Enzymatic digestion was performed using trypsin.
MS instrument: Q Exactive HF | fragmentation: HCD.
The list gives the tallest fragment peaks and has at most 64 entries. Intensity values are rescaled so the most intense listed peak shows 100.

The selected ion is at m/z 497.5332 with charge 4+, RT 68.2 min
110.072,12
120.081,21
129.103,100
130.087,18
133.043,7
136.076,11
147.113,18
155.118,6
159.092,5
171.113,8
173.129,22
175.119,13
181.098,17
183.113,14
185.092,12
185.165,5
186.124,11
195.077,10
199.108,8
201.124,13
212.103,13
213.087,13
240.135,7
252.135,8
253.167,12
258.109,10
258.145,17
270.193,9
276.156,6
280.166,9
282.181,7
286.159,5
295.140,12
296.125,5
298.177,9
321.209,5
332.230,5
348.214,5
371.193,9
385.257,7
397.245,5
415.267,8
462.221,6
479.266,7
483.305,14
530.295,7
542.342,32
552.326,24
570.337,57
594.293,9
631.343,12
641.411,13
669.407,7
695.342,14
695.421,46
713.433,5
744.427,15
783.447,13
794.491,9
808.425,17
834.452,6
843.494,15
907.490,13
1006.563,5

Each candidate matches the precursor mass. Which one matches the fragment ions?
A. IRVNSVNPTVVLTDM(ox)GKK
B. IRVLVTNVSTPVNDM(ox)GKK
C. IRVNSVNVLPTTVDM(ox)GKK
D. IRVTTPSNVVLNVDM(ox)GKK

Best fit: A

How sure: 0.99
Interpreted peaks: y1-H2O 129.103; y1-NH3 130.087; y1 147.113; y4++ 240.135; b2-NH3 253.167; b2 270.193; int. PTV-H2O 280.166; int. PTV 298.177; y3 332.230; int. PTVV 397.245; y4-CH4SO 415.267; y4 479.266; b4 483.305; y5-CH4SO 530.295; a5 542.342; b5-H2O 552.326; b5 570.337; y5 594.293; y6-CH4SO 631.343; a6 641.411; b6 669.407; y6 695.342; y7-CH4SO 744.427; b7 783.447; y7 808.425; y8-CH4SO 843.494; y8 907.490; y9 1006.563